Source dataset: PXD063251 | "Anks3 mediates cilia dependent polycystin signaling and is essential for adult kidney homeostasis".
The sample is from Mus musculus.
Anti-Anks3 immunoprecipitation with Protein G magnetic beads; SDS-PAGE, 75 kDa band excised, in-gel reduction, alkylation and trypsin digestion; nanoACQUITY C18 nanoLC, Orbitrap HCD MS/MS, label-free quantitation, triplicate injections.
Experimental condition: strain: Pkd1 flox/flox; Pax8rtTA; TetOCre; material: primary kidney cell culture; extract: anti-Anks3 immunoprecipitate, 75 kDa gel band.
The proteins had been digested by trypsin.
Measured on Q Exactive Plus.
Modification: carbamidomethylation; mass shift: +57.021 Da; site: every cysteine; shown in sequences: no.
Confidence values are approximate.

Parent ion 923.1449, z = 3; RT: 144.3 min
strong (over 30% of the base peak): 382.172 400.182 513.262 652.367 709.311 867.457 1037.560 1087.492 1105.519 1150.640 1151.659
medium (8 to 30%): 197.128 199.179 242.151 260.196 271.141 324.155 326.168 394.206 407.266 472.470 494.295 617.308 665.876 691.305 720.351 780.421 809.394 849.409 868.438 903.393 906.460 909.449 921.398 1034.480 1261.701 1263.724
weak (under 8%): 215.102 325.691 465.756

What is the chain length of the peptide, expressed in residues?
27 residues in total.

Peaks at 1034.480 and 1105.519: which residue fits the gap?
Spacing 71.039 -> alanine (A), residue mass 71.037.

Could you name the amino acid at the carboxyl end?
Lysine, i.e. K.

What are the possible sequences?
QEAGPPEPDLAPSSQLLLGSQGTSFLK (prob. 99%)

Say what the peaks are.
260.196: y2, 407.266: y3, 494.295: y4, 652.367: y6, 780.421: y7, 867.457: y8, 1037.560: y10, 1150.640: y11, 1263.724: y12, 709.311: b7, 921.398: b9, 1034.480: b10, 1105.519: b11, 906.460: y9-H2O, 691.305: b7-H2O, 903.393: b9-H2O, 1087.492: b11-H2O, 242.151: internal QL, 324.155: internal PPE, 326.168: internal PDL, 400.182: internal PSSQ, 513.262: internal PSSQL

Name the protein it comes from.
Myocardin-related transcription factor A (Mrtfa, Q8K4J6), residues 658 to 684.

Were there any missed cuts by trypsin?
The peptide contains none.

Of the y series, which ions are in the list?
y2, y3, y4, y6, y7, y8, y10, y11 and y12.

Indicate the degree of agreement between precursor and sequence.
The deviation from the calculated m/z of 923.1431 is +1.9 ppm.